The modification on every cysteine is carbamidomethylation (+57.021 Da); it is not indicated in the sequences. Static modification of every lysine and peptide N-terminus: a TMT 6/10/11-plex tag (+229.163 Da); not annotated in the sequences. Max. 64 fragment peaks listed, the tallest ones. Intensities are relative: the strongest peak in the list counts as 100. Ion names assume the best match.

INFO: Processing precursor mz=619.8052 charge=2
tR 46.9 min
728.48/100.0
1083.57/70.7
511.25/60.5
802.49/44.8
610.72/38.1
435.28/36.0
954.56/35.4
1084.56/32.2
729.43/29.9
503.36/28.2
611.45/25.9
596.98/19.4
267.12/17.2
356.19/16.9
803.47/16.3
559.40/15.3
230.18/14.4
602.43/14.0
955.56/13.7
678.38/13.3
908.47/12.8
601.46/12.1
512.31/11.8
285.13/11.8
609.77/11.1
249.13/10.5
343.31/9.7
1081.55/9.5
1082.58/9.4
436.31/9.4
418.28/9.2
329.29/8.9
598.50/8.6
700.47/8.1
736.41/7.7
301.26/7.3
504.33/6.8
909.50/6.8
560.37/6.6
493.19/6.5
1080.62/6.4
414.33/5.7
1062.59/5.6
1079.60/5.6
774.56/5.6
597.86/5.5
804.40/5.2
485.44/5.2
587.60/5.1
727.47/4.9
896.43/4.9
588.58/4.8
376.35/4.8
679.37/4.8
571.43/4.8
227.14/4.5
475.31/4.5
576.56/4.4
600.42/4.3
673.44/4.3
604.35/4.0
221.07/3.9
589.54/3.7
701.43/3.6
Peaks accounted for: 285.13 y2 +EH, 414.33 y3 +E, 511.25 y4 +P, 736.41 y6 +PQ, 896.43 y7 +C, 343.31 b1 +I, 503.36 b2 +C, 600.42 b3 +P, 728.48 b4 +Q, 954.56 b6 +PE, 1083.57 b7 +E, 267.12 y2-H2O, 493.19 y4-H2O, 485.44 b2-H2O, 475.31 a2, 700.47 a4, 610.72 precursor-H2O(2+), 504.33 b2 isotope, 512.31 y4 isotope, 729.43 b4 isotope, 955.56 b6 isotope, 1084.56 b7 isotope
First choice: ICPQPEEH
Confidence: high
Elemental formula: C50[13C]4H84N13[15N]O17S
Theoretical neutral mass: 1237.5964 Da
Precursor error: -0.5 ppm
Share of listed intensity explained: 54%
Source protein: Alpha-2-macroglobulin (A2M, Q7SIH1)
Taxon: Bos taurus
Precursor neutral mass: 1237.596 Da
Termini: one end was not made by the enzyme
Residues the ladder does not order: none

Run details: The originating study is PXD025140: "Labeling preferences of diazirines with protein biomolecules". Origin (species): Homo sapiens. Sample details: strain: SK-N-SH; material: cells; extract: streptavidin enrichment of probe-labelled proteins, tryptic peptides; fraction: fraction 1. The sample was digested using trypsin. Precursors were fragmented using CID; instrument: Orbitrap Fusion. The fragment scans are low resolution (about ±0.5 m/z).